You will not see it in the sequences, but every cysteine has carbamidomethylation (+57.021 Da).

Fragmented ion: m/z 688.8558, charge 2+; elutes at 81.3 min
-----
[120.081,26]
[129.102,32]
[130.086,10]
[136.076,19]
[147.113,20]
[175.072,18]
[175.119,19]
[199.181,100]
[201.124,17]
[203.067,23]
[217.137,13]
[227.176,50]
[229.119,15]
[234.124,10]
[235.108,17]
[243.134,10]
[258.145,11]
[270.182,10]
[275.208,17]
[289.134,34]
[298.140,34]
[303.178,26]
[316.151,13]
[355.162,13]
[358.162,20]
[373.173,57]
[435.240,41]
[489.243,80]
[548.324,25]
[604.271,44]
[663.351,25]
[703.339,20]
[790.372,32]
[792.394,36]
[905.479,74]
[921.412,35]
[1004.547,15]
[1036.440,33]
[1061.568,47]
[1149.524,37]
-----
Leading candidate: DSLGVLEDICKK - confident
Monoisotopic mass: 1375.7017 Da | Intensity explained: 46% | Bonds covered: 10 of 11 | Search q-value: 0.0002 | Source protein: Nicotinate-nucleotide--dimethylbenzimidazole phosphoribosyltransferase (cobT, Q8RF14) | Taxon: Fusobacterium nucleatum | Order taken from the database: D1-S2
Matched peaks: 129.102 (y1-H2O), 130.086 (y1-NH3), 147.113 (y1), 175.072 (a2), 203.067 (b2), 258.145 (internal SLG), 270.182 (internal LGV), 275.208 (y2), 298.140 (b3-H2O), 316.151 (b3), 355.162 (b4-H2O), 358.162 (internal LED), 373.173 (b4), 435.240 (y3), 548.324 (y4), 663.351 (y5), 792.394 (y6), 905.479 (y7), 1004.547 (y8), 1061.568 (y9)

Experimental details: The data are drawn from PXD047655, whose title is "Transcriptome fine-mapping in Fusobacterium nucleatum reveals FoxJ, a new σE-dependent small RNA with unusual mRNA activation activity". Sample organism: Fusobacterium nucleatum subsp. nucleatum ATCC 23726. Digestion protease: trypsin. MS/MS on Orbitrap Fusion, fragmentation by HCD.